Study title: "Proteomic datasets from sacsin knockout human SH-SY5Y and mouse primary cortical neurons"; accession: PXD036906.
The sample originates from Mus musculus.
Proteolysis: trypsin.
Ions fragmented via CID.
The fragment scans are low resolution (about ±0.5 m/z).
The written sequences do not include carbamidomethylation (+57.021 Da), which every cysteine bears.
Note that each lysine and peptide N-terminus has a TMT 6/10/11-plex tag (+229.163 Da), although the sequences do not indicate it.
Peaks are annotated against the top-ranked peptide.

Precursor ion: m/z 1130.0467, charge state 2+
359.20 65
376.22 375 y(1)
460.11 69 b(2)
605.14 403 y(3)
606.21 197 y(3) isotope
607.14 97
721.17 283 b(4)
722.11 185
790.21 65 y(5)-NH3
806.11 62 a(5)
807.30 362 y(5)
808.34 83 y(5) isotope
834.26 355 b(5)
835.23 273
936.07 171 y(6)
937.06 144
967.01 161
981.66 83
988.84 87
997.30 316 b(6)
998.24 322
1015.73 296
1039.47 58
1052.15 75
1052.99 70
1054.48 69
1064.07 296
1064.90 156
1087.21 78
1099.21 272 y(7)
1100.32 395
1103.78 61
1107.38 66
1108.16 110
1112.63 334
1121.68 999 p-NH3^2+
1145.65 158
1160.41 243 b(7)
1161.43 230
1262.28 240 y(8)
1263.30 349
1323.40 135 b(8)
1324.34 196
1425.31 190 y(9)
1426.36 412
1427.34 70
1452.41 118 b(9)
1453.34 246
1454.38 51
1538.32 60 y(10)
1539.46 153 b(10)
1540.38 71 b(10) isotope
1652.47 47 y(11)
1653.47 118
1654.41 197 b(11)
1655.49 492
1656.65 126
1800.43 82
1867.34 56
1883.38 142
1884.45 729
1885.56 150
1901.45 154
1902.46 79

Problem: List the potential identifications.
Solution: ETFNLYYYESDNDK
ID confidence: very high, 99%

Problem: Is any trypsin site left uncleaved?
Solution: No missed cleavages.

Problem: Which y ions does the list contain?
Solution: y1, y3, y5, y6, y7, y8, y9, y10 and y11.

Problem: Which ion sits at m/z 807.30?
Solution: m/z 807.30 is due to y(5), that is, the last 5 residues (SDNDK), charge 1+.